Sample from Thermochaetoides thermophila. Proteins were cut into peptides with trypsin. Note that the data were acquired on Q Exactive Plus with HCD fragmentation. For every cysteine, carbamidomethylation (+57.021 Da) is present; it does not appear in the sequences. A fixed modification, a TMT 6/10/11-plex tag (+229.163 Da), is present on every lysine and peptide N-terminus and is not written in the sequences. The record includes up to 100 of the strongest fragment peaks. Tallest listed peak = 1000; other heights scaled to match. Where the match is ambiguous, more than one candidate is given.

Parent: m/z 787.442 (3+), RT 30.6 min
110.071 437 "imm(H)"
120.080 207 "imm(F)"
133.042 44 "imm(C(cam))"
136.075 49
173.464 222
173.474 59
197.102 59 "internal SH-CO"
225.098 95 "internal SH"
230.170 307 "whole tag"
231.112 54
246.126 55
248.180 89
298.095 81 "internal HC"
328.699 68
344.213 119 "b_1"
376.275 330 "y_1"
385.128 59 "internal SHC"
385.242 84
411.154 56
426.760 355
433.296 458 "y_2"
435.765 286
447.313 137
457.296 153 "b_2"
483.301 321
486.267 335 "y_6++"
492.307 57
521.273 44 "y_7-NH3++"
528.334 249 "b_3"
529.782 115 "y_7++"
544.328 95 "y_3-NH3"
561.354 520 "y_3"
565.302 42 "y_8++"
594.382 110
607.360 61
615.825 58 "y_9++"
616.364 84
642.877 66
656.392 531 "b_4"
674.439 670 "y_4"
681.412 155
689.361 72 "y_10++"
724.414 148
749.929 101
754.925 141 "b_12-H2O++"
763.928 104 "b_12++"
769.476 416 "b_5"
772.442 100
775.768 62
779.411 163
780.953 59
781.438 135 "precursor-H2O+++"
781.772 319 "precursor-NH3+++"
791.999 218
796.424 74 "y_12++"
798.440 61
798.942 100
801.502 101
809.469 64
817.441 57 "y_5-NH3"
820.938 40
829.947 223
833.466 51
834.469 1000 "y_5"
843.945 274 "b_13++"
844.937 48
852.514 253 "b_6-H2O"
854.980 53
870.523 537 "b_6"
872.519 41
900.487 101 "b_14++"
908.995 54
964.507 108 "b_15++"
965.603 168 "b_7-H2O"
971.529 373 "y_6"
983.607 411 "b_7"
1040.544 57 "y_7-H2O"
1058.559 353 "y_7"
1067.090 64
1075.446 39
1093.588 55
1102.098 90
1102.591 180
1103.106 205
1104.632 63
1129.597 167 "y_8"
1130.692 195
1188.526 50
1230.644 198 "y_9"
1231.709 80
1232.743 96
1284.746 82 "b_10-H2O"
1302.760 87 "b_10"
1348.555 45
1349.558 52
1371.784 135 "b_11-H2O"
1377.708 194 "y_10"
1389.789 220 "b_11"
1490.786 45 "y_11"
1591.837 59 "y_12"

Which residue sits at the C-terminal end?
K = lysine.

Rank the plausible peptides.
NLAQITIFTASHCLQGK (confidence 99%)

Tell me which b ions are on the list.
b1, b2, b3, b4, b5, b6, b7, b10, b11, b12, b13, b14 and b15.

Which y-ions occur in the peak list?
y1, y2, y3, y4, y5, y6, y7, y8, y9, y10, y11 and y12.